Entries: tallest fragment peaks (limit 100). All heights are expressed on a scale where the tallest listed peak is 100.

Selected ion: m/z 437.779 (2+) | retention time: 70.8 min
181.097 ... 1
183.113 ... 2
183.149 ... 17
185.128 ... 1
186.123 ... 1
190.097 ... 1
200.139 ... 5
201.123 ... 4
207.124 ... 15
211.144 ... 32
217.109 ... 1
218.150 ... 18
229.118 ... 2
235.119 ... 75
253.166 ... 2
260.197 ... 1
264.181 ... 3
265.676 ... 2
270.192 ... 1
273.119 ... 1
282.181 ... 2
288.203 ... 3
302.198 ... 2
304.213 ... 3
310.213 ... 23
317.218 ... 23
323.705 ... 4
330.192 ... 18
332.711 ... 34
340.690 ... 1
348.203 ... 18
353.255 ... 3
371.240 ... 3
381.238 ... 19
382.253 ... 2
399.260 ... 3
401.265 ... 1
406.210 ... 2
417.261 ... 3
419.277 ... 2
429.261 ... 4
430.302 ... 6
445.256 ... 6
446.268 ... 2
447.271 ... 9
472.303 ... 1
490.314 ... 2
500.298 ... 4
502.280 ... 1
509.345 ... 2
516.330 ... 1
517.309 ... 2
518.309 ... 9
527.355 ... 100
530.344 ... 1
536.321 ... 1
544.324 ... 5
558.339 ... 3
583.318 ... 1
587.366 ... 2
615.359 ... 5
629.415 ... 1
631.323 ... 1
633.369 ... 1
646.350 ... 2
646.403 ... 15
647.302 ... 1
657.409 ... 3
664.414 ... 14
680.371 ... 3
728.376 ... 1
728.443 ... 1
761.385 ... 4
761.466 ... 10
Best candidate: IPHPIVAK
Certainty: secure, 99%
Elemental formula: C42H71N11O9; Calculated mass: 873.5436 Da; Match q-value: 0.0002; Protein match: Small ribosomal subunit protein uS5 (rpsE, Q8KAI8); Protein's organism: Chlorobaculum tepidum; Observed mass: 873.543 Da
Peak identities: 527.355 -> y5, 235.119 -> int(PH), 332.711 -> y6^2+, 211.144 -> b2, 310.213 -> int(PIV), 317.218 -> y3, 381.238 -> y7^2+, 330.192 -> b3-H2O, 218.150 -> y2, 348.203 -> b3, 183.149 -> a2, 207.124 -> int(PH-CO), 664.414 -> y6, 761.466 -> y7, 447.271 -> int(HPIV), 430.302 -> y4, 445.256 -> b4, 544.324 -> int(PHPIV), 615.359 -> int(PHPIVA), 200.139 -> y2-H2O, 429.261 -> prec-NH3^2+, 201.123 -> y2-NH3, 657.409 -> b6, 417.261 -> a4, 264.181 -> y5^2+, 558.339 -> b5, 530.344 -> a5, 728.443 -> b7, 629.415 -> a6

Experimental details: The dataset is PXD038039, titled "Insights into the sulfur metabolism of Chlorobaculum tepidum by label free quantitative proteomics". The sample under study is from Chlorobaculum tepidum TLS. Sample conditions: material: whole cell lysate; time: 40 hours post incubation. The proteins were cleaved with trypsin. Fragmentation was done with HCD.